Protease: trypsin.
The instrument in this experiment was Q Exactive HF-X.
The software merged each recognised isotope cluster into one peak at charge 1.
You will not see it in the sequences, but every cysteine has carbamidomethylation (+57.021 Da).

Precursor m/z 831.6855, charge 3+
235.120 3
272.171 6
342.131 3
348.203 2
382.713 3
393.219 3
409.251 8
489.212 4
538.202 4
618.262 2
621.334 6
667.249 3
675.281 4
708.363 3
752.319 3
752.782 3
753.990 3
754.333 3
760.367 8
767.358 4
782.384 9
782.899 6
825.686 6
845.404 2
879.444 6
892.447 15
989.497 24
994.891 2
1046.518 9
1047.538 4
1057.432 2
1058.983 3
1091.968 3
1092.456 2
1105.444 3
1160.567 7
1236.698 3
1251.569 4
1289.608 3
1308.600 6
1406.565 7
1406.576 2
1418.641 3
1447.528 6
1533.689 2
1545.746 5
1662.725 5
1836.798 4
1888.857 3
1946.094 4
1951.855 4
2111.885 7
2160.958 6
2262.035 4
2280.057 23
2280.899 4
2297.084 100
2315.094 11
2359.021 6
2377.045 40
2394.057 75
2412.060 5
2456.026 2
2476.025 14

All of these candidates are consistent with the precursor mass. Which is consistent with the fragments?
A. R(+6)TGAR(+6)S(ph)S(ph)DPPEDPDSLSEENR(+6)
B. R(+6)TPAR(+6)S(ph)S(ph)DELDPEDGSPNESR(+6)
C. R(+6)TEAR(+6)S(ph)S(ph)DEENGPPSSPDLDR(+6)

Choice C, R(+6)TEAR(+6)S(ph)S(ph)DEENGPPSSPDLDR(+6). Matched ions (b and y): 0 for A, 0 for B and 15 for C.

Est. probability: 90%
Other candidates: R(+6)T(ph)EAR(+6)SS(ph)DEENGPPSSPDLDR(+6) (5%)
Matched peaks (top candidate):
mz,ion
348.203,b6-H3PO4(2+)
393.219,b3
409.251,y3
489.212,b8-H3PO4(2+)
538.202,b8(2+)
618.262,b10-H3PO4(2+)
621.334,y5
667.249,b10(2+)
675.281,b11-H3PO4(2+)
708.363,y6
752.319,b13-H3PO4(2+)
752.782,b12(2+)
825.686,p-H2O(3+)
892.447,y8
989.497,y9
1046.518,y10
1160.567,y11
1289.608,y12
1406.576,b12-H3PO4
1418.641,y13
1447.528,b11
1533.689,y14